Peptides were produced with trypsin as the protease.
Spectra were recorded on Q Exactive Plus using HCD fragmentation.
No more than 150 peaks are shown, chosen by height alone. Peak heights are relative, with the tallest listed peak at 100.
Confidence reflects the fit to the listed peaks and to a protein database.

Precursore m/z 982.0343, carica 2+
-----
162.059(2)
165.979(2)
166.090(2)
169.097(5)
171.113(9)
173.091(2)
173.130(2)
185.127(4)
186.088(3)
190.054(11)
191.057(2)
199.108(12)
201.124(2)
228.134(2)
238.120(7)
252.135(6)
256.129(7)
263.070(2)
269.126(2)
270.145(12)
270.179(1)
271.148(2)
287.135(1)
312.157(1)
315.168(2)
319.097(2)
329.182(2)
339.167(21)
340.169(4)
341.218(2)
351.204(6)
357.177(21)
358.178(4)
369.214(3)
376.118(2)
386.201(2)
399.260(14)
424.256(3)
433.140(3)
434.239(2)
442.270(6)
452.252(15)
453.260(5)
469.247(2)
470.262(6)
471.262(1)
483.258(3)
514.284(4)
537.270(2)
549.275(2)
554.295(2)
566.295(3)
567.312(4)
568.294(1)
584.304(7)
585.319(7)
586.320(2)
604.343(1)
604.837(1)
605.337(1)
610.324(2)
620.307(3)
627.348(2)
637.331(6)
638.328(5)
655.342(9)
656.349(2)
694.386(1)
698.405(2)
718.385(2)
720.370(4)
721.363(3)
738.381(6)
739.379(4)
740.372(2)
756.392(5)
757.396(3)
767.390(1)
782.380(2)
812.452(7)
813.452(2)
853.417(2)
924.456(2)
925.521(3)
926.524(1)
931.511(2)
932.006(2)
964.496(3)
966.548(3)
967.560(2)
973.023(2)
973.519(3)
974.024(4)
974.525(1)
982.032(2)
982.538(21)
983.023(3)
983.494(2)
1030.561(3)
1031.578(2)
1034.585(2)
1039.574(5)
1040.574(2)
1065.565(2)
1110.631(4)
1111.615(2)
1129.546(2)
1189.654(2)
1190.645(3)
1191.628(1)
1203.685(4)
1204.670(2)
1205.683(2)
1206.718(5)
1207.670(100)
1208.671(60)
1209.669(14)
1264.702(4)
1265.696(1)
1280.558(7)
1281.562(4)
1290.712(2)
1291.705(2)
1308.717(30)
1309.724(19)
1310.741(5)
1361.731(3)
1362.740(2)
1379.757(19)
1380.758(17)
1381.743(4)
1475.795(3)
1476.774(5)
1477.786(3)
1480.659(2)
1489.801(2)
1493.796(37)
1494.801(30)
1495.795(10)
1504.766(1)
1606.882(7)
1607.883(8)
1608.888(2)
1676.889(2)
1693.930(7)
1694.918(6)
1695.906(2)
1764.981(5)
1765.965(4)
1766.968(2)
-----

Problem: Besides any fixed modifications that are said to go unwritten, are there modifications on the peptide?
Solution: Yes, the peptide bears a heavy SILAC label on R19.

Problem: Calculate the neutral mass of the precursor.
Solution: 1962.054 Da; that is (m/z − 1.00728) times 2.

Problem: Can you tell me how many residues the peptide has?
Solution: Length: 19 residues.

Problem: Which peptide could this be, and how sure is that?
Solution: TPASINATPANINLADLTR(+10), secure, 99%

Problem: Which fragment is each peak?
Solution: 185.127 (y1 +R(+10)), 399.260 (y3 +LT), 514.284 (y4 +D), 585.319 (y5 +A), 698.405 (y6 +L), 812.452 (y7 +N), 1039.574 (y9 +NI), 1207.670 (y11 +PA), 604.343 (y11^2+), 1308.717 (y12 +T), 1379.757 (y13 +A), 1493.796 (y14 +N), 1606.882 (y15 +I), 1693.930 (y16 +S), 931.511 (y18^2+ +PA), 199.108 (b2 +TP), 270.145 (b3 +A), 357.177 (b4 +S), 470.262 (b5 +I), 584.304 (b6 +N), 655.342 (b7 +A), 756.392 (b8 +T), 567.312 (y5-H2O), 568.294 (y5-NH3), 1189.654 (y11-H2O), 1190.645 (y11-NH3), 1290.712 (y12-H2O), 1475.795 (y14-H2O), 1476.774 (y14-NH3), 1676.889 (y16-NH3), 252.135 (b3-H2O), 339.167 (b4-H2O), 452.252 (b5-H2O), 566.295 (b6-H2O), 637.331 (b7-H2O), 738.381 (b8-H2O), 171.113 (a2), 329.182 (a4), 442.270 (a5), 627.348 (a7), 973.023 (parent-H2O^2+), 973.519 (parent-NH3^2+), 982.032 (parent^2+), 169.097 (internal PA), 173.091 (internal AT), 173.130 (internal SI-CO), 186.088 (internal NA), 201.124 (internal SI), 228.134 (internal IN), 238.120 (internal PAS-H2O), 256.129 (internal PAS), 269.126 (internal NAT-H2O), 287.135 (internal NAT), 315.168 (internal SIN), 341.218 (internal INL), 369.214 (internal PASI), 386.201 (internal ASIN), 483.258 (internal PASIN), 554.295 (internal PASINA), 271.148 (b3 13C), 340.169 (b4-H2O 13C), 358.178 (b4 13C), 453.260 (b5-H2O 13C), 471.262 (b5 13C), 586.320 (y5 13C), 656.349 (b7 13C), 739.379 (b8-H2O 13C), 757.396 (b8 13C), 813.452 (y7 13C), 932.006 (y18^2+ 13C), 974.024 (parent-NH3^2+ 13C), 974.525 (parent-NH3^2+ 13C2), 1040.574 (y9 13C), 1208.671 (y11 13C), 1209.669 (y11 13C2), 1291.705 (y12-H2O 13C), 1309.724 (y12 13C), 1380.758 (y13 13C), 1477.786 (y14-NH3 13C), 1494.801 (y14 13C), 1495.795 (y14 13C2), 1607.883 (y15 13C), 1608.888 (y15 13C2)

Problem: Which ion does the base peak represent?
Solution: m/z 1207.670 is labelled y11, which refers to the last 11 residues (PANINLADLTR), charge 1+.

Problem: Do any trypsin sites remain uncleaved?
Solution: Zero.

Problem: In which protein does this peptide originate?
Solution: Transcription elongation factor SPT6 (SUPT6H, Q7KZ85), residues 1532 to 1550.